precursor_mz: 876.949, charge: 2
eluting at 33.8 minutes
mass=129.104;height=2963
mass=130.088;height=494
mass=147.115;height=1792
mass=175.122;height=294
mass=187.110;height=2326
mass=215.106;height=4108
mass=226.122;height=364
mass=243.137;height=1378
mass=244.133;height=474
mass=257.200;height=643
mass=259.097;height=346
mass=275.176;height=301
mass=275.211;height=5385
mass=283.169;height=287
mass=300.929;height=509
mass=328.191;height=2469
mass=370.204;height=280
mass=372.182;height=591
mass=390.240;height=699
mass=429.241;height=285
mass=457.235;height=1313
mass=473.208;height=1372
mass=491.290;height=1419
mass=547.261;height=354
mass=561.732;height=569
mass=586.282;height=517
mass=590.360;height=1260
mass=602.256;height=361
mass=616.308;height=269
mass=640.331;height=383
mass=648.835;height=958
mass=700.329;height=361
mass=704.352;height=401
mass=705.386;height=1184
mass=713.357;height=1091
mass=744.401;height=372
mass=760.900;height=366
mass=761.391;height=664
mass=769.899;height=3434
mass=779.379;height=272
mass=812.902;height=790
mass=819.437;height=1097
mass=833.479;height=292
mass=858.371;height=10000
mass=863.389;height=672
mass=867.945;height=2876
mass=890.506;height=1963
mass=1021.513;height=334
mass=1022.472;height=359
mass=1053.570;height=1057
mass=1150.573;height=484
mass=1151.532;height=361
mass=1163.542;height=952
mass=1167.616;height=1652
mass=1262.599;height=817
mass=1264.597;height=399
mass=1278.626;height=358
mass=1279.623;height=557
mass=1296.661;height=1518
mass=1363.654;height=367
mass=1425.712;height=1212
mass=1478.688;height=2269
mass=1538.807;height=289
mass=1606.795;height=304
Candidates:
1. DVLEENYGKDVTDKK | secure, 99%
Intensity explained: 74% | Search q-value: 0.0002 | Species: Carnobacterium divergens | Observed mass: 1751.883 Da
Fragment annotation: y_1-H2O 129.10, y_1-NH3 130.09, y_1 147.12, a_2 187.11, b_2 215.11, LE internal 243.14, KD internal 244.13, y_2-H2O 257.20, EE internal 259.10, y_2 275.21, b_3 328.19, LEE internal 372.18, y_3 390.24, a_4 429.24, b_4 457.24, y_4 491.29, b_5 586.28, y_5 590.36, y_11(2+) 648.84, b_6 700.33, y_12-H2O(2+) 704.35, y_6 705.39, y_12(2+) 713.36, y_13-H2O(2+) 760.90, y_13-NH3(2+) 761.39, y_13(2+) 769.90, y_14(2+) 819.44, y_7 833.48, b_7 863.39, p-H2O(2+) 867.95, y_8 890.51, y_9 1053.57, b_10 1163.54, y_10 1167.62, b_11 1262.60, y_11-NH3 1279.62, y_11 1296.66, b_12 1363.65, y_12 1425.71, b_13 1478.69, y_13 1538.81, b_14 1606.80

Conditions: Sample details: material: bacterial cells; medium: meat simulation medium; time: exponential growth phase. The proteins underwent trypsin digestion. Precursors were fragmented using HCD; instrument: Q Exactive HF-X.